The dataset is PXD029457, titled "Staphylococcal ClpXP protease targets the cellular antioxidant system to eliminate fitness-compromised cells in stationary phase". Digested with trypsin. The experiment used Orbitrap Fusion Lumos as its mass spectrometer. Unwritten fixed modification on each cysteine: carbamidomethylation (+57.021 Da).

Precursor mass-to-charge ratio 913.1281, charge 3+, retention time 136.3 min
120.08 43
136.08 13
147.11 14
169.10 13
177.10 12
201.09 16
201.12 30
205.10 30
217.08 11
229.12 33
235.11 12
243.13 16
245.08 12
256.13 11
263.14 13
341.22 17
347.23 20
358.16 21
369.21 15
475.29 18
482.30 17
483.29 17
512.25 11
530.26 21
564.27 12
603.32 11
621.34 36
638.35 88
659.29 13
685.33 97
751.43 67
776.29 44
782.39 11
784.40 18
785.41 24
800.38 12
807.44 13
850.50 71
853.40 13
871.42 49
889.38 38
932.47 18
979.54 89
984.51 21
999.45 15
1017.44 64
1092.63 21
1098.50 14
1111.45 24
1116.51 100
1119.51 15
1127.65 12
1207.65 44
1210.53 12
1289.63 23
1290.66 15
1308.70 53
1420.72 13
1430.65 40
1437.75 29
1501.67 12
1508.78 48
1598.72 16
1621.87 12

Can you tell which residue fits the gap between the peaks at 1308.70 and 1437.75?
The gap amounts to 129.05; the matching residue is glutamate (E) at residue mass 129.04.

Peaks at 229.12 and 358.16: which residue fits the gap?
The match is glutamate (E): gap 129.04, residue mass 129.04.

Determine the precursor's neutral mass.
Computed: 2736.362 Da. Method: (m/z − 1.00728) × 3.

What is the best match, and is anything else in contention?
LDEDSSELQVLAETDLEVIYQTVK
ID confidence: almost certain, 99%

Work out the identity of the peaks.
mz,ion
136.08,immonium Y
147.11,y(1)
201.09,int AE
201.12,a(2)
217.08,int SE
229.12,b(2)
243.13,int EL
245.08,int DE
341.22,int LQV
347.23,y(3)
358.16,b(3)
475.29,y(4)
638.35,y(5)
751.43,y(6)
776.29,b(7)
850.50,y(7)
889.38,b(8)
979.54,y(8)
1017.44,b(9)
1092.63,y(9)
1098.50,b(10)-H2O
1116.51,b(10)
1207.65,y(10)
1308.70,y(11)
1420.72,y(12)-NH3
1437.75,y(12)
1508.78,y(13)
1621.87,y(14)

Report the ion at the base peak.
m/z 1116.51 = b(10); the first 10 residues (LDEDSSELQV), charge 1+.

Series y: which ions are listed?
y1, y3, y4, y5, y6, y7, y8, y9, y10, y11, y12, y13 and y14.

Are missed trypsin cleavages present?
Zero missed sites.